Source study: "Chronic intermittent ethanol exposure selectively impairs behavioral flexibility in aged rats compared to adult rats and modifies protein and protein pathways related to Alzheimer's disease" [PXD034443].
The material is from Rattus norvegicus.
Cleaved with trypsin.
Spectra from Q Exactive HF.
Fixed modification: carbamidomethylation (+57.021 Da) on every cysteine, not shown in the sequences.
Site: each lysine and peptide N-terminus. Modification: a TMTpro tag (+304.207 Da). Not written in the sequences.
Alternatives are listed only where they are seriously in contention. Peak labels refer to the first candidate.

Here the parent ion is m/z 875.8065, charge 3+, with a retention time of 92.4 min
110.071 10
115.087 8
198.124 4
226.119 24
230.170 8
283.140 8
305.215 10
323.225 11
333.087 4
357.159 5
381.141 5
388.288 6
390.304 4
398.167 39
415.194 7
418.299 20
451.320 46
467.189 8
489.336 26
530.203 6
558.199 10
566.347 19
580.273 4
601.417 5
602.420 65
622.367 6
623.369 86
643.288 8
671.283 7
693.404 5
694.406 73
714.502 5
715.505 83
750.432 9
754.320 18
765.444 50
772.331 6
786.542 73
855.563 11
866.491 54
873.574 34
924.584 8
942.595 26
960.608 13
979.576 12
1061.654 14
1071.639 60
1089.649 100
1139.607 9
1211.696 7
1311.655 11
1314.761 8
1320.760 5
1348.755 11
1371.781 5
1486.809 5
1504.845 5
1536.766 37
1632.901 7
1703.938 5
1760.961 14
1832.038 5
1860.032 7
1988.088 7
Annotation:
  451.320 y_1 +K
  566.347 y_2 +D
  623.369 y_3 +G
  694.406 y_4 +A
  765.444 y_5 +A
  866.491 y_6 +T
  979.576 y_7 +L
  1139.607 y_8 +C
  1311.655 y_10 +GD
  1536.766 y_12 +PQ
  418.299 b_1 +L
  489.336 b_2 +A
  602.420 b_3 +L
  715.505 b_4 +L
  786.542 b_5 +A
  873.574 b_6 +S
  960.608 b_7 +S
  1089.649 b_8 +E
  1314.761 b_10 +PQ
  1371.781 b_11 +G
  1486.809 b_12 +D
  855.563 b_6-H2O
  942.595 b_7-H2O
  1071.639 b_8-H2O
  390.304 a_1
  1061.654 a_8
  198.124 PQ-CO internal
  226.119 PQ internal
  283.140 PQG internal
  333.087 GDC internal
  398.167 PQGD internal
  558.199 PQGDC internal
  671.283 PQGDCL internal
  305.215 tag ion
Peptide call: LALLASSEPQGDCLTAAGDK
Est. probability: 99%
Molecular formula: C100[13C]14H191N25[15N]4O38S
Theoretical neutral mass: 2624.3977 Da
Precursor mass error: +0.0 ppm
Share of listed intensity explained: 83%
Bond coverage: 18 of 19
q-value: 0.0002
Protein: Voltage-gated potassium channel KCNC2 (Kcnc2, P22462)
Residues: 34-53
Organism: Rattus norvegicus
Observed mass: 2624.398 Da
Order taken from the database: P9-Q10